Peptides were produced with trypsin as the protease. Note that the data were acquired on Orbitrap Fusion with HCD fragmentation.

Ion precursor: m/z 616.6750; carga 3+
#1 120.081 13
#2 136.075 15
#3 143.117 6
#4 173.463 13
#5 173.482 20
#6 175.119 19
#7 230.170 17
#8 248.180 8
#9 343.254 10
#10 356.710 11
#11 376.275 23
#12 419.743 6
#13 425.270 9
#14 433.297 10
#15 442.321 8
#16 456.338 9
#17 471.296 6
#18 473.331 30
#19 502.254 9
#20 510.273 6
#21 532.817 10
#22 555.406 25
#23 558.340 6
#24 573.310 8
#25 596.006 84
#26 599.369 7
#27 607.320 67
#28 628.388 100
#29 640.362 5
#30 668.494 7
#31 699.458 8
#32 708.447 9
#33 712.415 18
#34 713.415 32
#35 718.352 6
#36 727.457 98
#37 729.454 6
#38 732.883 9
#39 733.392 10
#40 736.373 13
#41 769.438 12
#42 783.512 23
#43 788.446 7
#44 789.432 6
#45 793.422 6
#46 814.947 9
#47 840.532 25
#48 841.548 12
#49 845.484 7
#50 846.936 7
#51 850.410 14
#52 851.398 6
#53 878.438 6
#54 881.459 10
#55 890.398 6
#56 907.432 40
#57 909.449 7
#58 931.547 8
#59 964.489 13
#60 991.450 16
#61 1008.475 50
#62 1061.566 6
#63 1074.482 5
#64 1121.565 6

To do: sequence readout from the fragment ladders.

Precursor neutral mass is 1847.003 Da (m/z 616.6750, charge state 3+).

y ladder, starting at 19.018 for water plus a proton, read from the C-terminus:
y1 175.119: +156.101 = R
y? 510.273: +335.154 = a gap (residues unknown)
y? 607.320: +97.047 = P
y? 736.373: +129.053 = E
y? 850.410: +114.037 = N
y? 907.432: +57.022 = G
y? 1008.475: +101.043 = T
y? 1121.565: +113.090 = L/I
From the last y ion to the whole peptide (MH+): 726.45 = a gap (residues unknown)

b series read N-terminus first; origin at a proton (1.007):
b1 343.254: +342.247 = L/I with the terminal +229.16
b2 442.321: +99.067 = V
b? 628.388: +186.067 = tentatively W, or A + D, or E + G, order unknown
b? 727.457: +99.069 = V
b? 840.532: +113.075 = L/I

What the steps support is (+229.16)-LV[186.067 Da]VLTGNEP[335.154 Da]R; they leave the rest open. Each L may be isoleucine.

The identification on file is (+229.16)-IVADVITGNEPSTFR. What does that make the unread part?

- AD: calculated 186.064, observed 186.067
- STF: calculated 335.148, observed 335.154
The whole peptide comes to 1846.999 Da, against 1847.003 measured.

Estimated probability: 0.99
Matched peaks: 628.39 is b4; 727.46 is b5; 607.32 is y5; 1008.48 is y9; 907.43 is y8; 840.53 is b6; 175.12 is y1; 230.17 is cleaved tag; 991.45 is y9-NH3; 850.41 is y7; 736.37 is y6; 120.08 is imm. F; 343.25 is b1; 442.32 is b2; 699.46 is a5; 890.40 is y8-NH3; 718.35 is y6-H2O; 1121.57 is y10; 510.27 is y4